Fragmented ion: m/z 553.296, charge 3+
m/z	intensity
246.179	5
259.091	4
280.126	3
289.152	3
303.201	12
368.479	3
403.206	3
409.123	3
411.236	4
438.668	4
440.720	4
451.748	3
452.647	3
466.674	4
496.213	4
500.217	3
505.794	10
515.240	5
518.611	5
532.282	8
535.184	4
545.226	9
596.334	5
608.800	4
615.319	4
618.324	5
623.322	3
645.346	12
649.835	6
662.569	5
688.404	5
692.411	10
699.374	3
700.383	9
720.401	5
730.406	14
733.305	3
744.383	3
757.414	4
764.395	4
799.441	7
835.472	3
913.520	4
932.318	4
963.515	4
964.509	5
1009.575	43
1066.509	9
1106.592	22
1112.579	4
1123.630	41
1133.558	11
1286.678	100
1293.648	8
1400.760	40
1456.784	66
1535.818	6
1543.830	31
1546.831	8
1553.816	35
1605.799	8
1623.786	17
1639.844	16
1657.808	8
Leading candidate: NSGLYNPIRNPEGVK
Confidence: 0.99
Mods: none; Chemical formula: C72H116N22O23; Calculated monoisotopic mass: 1656.8584 Da; Explained intensity: 47%; Bonds covered: 9 of 14; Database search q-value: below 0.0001; Source protein: Penicillin-binding protein 1A (mrcA, Q8KRN9); Location: 221-235; Taxon: Flavobacterium johnsoniae; Observed mass: 1656.866 Da
Fragment annotation:
246.179	5	y2
259.091	4	?
280.126	3	?
289.152	3	?
303.201	12	y3
368.479	3	?
403.206	3	?
409.123	3	?
411.236	4	?
438.668	4	?
440.720	4	?
451.748	3	?
452.647	3	?
466.674	4	?
496.213	4	?
500.217	3	?
505.794	10	?
515.240	5	?
518.611	5	?
532.282	8	?
535.184	4	?
545.226	9	?
596.334	5	?
608.800	4	?
615.319	4	?
618.324	5	?
623.322	3	?
645.346	12	?
649.835	6	?
662.569	5	?
688.404	5	?
692.411	10	?
699.374	3	?
700.383	9	y12(2+)
720.401	5	?
730.406	14	?
733.305	3	?
744.383	3	?
757.414	4	?
764.395	4	?
799.441	7	y7
835.472	3	?
913.520	4	?
932.318	4	?
963.515	4	?
964.509	5	?
1009.575	43	y9
1066.509	9	?
1106.592	22	y10-NH3
1112.579	4	?
1123.630	41	y10
1133.558	11	?
1286.678	100	y11
1293.648	8	?
1400.760	40	?
1456.784	66	y13
1535.818	6	?
1543.830	31	y14
1546.831	8	?
1553.816	35	?
1605.799	8	?
1623.786	17	?
1639.844	16	?
1657.808	8	?

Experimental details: The analysed material came from Flavobacterium johnsoniae. enzyme=trypsin. The data come from timsTOF Pro.